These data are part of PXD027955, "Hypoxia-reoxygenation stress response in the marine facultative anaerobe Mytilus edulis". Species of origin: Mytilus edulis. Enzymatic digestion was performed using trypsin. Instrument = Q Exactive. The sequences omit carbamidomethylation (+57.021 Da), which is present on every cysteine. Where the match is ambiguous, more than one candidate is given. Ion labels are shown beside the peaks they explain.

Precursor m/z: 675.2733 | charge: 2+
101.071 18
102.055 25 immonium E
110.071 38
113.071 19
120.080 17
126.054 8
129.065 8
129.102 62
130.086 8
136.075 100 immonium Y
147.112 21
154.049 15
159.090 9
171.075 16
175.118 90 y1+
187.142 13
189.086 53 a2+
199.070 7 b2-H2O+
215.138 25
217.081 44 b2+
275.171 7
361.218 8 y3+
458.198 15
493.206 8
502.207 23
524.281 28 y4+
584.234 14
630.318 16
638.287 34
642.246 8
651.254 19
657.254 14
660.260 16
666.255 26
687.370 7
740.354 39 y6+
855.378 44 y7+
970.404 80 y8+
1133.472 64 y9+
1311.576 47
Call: SEYDDSEYSVR (high)
Modified residues: none
Monoisotopic mass: 1348.5419 Da
Error: -7.3 ppm
Matched intensity: 52%
Bonds covered: 7 of 10
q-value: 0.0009